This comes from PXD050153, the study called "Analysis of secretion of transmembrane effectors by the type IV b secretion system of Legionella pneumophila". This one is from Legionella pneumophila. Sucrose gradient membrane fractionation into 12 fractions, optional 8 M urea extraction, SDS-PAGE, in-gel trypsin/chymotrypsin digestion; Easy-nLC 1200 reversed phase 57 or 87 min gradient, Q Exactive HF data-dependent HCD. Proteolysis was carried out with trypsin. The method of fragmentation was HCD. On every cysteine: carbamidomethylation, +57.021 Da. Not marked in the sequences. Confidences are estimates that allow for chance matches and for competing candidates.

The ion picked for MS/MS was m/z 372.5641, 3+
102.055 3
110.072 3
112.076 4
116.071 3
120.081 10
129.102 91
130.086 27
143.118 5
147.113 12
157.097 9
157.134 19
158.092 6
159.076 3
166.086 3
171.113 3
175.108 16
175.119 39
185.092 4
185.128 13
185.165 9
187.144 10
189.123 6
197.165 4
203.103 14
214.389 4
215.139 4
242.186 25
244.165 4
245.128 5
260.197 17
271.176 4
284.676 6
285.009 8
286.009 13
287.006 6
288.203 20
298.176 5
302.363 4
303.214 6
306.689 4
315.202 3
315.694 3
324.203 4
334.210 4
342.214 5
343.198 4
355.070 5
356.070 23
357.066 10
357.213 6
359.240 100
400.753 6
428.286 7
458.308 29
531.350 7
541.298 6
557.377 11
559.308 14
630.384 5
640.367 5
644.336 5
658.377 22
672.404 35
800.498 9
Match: TTLKDVVALR 99%
Mods: none; Theoretical neutral mass: 1114.6710 Da; Precursor mass error: -0.5 ppm; Intensity explained: 57%; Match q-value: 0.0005
Peaks accounted for:
- 175.12: y1+
- 288.20: y2+
- 359.24: y3+
- 458.31: y4+
- 557.38: y5+
- 672.40: y6+
- 800.50: y7+
- 400.75: y7++
- 203.10: b2+
- 559.31: b5+
- 658.38: b6+
- 158.09: y1-NH3+
- 271.18: y2-NH3+
- 342.21: y3-NH3+
- 185.09: b2-H2O+
- 298.18: b3-H2O+
- 541.30: b5-H2O+
- 640.37: b6-H2O+
- 175.11: a2+
- 630.38: a6+
- 143.12: internal-VA-CO
- 157.13: internal-AL-CO
- 171.11: internal-VA
- 185.13: internal-AL
- 187.14: internal-TL-CO
- 215.14: internal-TL
- 242.19: internal-LK
- 343.20: internal-KDV
- 357.21: internal-LKD